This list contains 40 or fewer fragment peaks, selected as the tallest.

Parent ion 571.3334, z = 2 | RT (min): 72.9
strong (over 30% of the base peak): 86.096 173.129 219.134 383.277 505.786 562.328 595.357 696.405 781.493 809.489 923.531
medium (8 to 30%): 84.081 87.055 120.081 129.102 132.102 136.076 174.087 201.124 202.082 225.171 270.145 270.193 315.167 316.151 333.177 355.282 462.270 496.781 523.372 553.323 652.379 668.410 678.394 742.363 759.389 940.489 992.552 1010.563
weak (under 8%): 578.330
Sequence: RLLPDTINSI
Certainty: 99%
Mods: none
Formula: C50H88N14O16
Precursor error: +1.7 ppm
Matched intensity: 85%
Bond coverage: 7 of 9
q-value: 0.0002
Organism: Homo sapiens
Fragment annotation: {"132.10": "y_1 +I", "219.13": "y_2 +S", "333.18": "y_3 +N", "759.39": "y_7", "270.19": "b_2 +RL", "383.28": "b_3 +L", "595.36": "b_5 +PD", "696.41": "b_6 +T", "809.49": "b_7 +I", "923.53": "b_8 +N", "462.27": "b_8(2+)", "1010.56": "b_9 +S", "505.79": "b_9(2+)", "201.12": "y_2-H2O", "315.17": "y_3-H2O", "316.15": "y_3-NH3", "742.36": "y_7-NH3", "578.33": "b_5-NH3", "678.39": "b_6-H2O", "992.55": "b_9-H2O", "496.78": "b_9-H2O(2+)", "355.28": "a_3", "668.41": "a_6", "781.49": "a_7", "562.33": "precursor-H2O(2+)", "174.09": "NS-CO internal", "202.08": "NS internal", "86.10": "imm. L/I", "87.06": "imm. N"}

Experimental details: organism=Homo sapiens. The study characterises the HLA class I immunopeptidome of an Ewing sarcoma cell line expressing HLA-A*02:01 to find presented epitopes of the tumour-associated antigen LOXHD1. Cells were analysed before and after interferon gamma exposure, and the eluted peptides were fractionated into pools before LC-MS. Recorded for this sample: run type: fraction series; strain: SK-N-MC expressing HLA-A*02:01; material: cells; health: Ewing sarcoma; treatment: interferon gamma; dose: 100 IU/mL; time: 24 h; extract: HLA class I peptides (bb7.2 immunoprecipitation); fraction: 3. No digest: the peptides were measured without adding a protease. Acquisition details: instrument Orbitrap Fusion, fragmentation HCD.